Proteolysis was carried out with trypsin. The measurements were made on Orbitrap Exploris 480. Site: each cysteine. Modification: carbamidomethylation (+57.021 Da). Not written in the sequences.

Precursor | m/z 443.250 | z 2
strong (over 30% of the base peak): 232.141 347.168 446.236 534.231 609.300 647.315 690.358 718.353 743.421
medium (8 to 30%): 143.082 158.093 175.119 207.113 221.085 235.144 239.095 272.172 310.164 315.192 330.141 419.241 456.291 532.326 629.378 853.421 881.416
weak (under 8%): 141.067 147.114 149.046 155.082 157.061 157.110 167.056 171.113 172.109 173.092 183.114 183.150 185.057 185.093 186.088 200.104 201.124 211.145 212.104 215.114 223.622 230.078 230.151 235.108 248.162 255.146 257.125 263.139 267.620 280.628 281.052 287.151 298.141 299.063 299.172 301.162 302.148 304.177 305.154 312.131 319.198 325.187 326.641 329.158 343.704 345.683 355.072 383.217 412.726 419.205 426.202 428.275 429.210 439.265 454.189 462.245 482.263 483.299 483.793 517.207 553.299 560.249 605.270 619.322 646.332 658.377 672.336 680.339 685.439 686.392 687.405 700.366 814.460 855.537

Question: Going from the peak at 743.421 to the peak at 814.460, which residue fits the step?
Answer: The residue matching the gap of 71.039 is alanine (A), residue mass 71.037.

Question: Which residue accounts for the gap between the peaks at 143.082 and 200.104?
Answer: Taking the difference yields 57.022, in agreement with glycine (G), residue mass 57.021.

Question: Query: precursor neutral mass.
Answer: 884.485 Da, which is the difference m/z − 1.00728 multiplied by 2.

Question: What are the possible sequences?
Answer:
  AAGGPLFPR: 99%

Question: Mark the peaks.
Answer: 143.082 -> b2, 157.110 -> y1-H2O, 158.093 -> y1-NH3, 172.109 -> a3, 175.119 -> y1, 200.104 -> b3, 255.146 -> y2-NH3, 257.125 -> b4, 272.172 -> y2, 315.192 -> y5^2, 343.704 -> y6^2, 419.241 -> y3, 532.326 -> y4, 629.378 -> y5, 743.421 -> y7, 814.460 -> y8